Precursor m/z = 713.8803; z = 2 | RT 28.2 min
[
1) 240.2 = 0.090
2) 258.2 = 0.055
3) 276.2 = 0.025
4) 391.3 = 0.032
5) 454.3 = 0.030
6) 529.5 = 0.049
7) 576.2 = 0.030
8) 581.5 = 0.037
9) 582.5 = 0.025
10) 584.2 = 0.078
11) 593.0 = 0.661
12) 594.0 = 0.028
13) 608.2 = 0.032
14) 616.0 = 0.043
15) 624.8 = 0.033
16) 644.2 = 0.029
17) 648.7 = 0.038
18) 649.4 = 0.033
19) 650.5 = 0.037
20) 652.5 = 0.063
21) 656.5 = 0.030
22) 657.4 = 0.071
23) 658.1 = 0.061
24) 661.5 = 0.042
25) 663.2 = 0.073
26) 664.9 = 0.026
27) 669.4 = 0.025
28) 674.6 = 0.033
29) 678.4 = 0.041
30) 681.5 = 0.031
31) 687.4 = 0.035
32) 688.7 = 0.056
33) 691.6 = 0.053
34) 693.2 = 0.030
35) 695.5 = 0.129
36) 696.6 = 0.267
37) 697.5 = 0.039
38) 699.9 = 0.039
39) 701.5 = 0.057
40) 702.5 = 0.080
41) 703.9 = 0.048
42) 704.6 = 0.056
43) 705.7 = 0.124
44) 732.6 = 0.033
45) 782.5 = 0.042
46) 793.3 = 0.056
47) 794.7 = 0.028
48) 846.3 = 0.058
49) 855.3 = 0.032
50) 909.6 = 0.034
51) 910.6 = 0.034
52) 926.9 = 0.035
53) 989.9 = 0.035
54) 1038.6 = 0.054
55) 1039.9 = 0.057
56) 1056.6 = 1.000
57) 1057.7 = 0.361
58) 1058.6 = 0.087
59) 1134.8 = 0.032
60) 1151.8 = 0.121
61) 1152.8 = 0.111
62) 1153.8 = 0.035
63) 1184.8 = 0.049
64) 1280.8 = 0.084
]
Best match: IEKPINNNLDEK
Confidence: high
Mods: none
Formula: C61H103N17O22
Calculated mass: 1425.7464 Da
Bond coverage: 8 of 11
What each peak is:
y2-18	258.2
y2	276.2
y3	391.3
b5	581.5
y10(2+)	593.0
y11(2+)	657.4
b6-17	678.4
b6	695.5
y9-18	1038.6
y9	1056.6
y9 isotope	1057.7
b10-17	1134.8
b10	1151.8
b10 isotope	1152.8
y10	1184.8
b11	1280.8

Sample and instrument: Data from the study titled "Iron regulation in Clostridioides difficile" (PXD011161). The sample originates from Clostridioides difficile 050-P50-2011. Recorded for this sample: material: cells (cytoplasmic proteome); genotype: wild type; treatment: low iron; dose: 0.2 µM iron; time: exponential growth phase; medium: Clostridium difficile minimal medium (CDMM). Digestion of the proteins employed trypsin. MS/MS on LTQ Orbitrap Elite, fragmentation by CID. MS2 resolution: low (0.5 m/z tolerance).